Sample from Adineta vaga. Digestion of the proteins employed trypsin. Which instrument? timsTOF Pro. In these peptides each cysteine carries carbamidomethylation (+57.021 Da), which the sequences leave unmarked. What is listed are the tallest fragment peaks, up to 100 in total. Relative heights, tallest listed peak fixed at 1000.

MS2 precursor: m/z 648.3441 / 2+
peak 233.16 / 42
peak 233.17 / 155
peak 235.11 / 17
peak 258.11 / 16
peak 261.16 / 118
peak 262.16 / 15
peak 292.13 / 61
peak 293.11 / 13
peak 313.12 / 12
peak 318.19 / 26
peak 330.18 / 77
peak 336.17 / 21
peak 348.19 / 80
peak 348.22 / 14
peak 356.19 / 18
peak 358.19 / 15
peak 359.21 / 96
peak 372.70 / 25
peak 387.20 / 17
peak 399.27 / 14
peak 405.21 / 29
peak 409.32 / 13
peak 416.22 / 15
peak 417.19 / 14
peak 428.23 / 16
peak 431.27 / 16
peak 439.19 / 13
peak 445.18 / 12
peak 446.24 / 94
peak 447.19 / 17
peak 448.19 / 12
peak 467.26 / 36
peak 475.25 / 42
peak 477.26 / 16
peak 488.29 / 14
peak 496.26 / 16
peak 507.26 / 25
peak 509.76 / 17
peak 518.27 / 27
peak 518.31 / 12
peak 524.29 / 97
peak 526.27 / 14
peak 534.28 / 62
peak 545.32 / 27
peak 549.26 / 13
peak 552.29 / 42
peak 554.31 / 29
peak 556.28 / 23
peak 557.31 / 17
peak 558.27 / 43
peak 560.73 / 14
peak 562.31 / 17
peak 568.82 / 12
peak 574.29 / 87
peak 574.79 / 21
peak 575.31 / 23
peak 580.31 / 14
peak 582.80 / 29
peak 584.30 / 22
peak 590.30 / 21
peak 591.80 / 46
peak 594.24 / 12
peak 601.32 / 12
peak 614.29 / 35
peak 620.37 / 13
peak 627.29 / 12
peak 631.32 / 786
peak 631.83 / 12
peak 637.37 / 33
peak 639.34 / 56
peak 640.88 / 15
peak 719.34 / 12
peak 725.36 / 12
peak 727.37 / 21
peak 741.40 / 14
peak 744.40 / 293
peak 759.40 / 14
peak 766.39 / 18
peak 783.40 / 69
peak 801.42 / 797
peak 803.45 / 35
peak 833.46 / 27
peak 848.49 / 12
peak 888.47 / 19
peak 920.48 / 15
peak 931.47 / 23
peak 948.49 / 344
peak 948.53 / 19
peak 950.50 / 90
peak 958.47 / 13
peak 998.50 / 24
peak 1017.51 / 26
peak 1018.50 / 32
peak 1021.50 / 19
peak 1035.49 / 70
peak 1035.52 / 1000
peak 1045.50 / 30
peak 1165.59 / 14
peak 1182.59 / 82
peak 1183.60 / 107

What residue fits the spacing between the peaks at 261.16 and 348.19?
Peak-to-peak difference 87.03; matches serine (S), residue mass 87.03.

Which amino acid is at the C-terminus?
The residue is arginine (R).

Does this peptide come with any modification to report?
No reportable modification.

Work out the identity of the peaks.
  262.16 y2 +SR
  359.21 y3 +P
  446.24 y4 +S
  574.29 y5 +Q
  631.32 y6 +G
  744.40 y7 +L
  372.70 y7²⁺
  801.42 y8 +G
  948.49 y9 +F
  1035.52 y10 +S
  518.27 y10²⁺
  1182.59 y11 +F
  591.80 y11²⁺
  261.16 b2 +IF
  348.19 b3 +S
  552.29 b5 +FG
  428.23 y4-H2O
  556.28 y5-H2O
  614.29 y6-NH3
  727.37 y7-NH3
  783.40 y8-H2O
  931.47 y9-NH3
  1018.50 y10-NH3
  509.76 y10-NH3²⁺
  582.80 y11-H2O²⁺
  330.18 b3-H2O
  477.26 b4-H2O
  534.28 b5-H2O
  1017.51 b10-NH3
  233.17 a2
  524.29 a5
  639.34 parent-H2O²⁺
  235.11 internal FS
  292.13 internal SFG
  356.19 internal GLGQ
  1183.60 y11 iso1

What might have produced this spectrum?
1) IFSFGLGQSPSR, very strong, 99%